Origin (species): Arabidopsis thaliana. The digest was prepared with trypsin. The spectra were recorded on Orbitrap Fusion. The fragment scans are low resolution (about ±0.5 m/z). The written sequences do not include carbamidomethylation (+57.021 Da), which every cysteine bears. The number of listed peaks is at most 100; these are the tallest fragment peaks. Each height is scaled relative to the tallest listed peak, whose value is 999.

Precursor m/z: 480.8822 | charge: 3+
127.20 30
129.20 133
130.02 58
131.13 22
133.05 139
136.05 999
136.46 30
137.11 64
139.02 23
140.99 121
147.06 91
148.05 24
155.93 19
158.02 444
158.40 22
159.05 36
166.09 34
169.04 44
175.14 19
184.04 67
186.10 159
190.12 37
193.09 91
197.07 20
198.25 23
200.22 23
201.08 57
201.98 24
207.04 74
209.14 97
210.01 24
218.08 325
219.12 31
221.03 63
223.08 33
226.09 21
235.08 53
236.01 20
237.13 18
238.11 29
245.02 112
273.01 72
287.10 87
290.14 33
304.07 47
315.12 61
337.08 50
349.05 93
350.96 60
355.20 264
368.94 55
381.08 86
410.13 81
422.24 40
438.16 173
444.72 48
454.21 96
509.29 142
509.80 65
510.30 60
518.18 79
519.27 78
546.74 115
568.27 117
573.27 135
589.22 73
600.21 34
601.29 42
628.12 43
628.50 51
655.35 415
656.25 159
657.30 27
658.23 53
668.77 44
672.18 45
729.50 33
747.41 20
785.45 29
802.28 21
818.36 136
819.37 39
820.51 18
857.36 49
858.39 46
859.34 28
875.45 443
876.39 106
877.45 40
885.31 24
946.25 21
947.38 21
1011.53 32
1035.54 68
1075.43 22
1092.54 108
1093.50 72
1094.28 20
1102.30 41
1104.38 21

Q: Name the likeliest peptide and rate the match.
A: NAYGCGYSNVHAK
Posterior probability: 0.99
Alternative assignments: none

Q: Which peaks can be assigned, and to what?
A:
* 136.05 = immonium Y
* 158.02 = a2
* 875.45 = y8
* 655.35 = y6
* 218.08 = y2
* 355.20 = y3
* 438.16 = y8++
* 656.25 = y6 iso1
* 186.10 = b2
* 509.29 = y9-H2O++
* 818.36 = y7
* 568.27 = y5
* 546.74 = y10++
* 1092.54 = y10
* 876.39 = y8 iso1
* 454.21 = y4
* 349.05 = b3
* 147.06 = y1
* 410.13 = y7++
* 518.18 = y9++
* 1093.50 = y10 iso1
* 1035.54 = y9
* 201.08 = y2-NH3
* 169.04 = b2-NH3
* 819.37 = y7 iso1

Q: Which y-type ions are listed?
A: y1, y2, y3, y4, y5, y6, y7, y8, y9 and y10.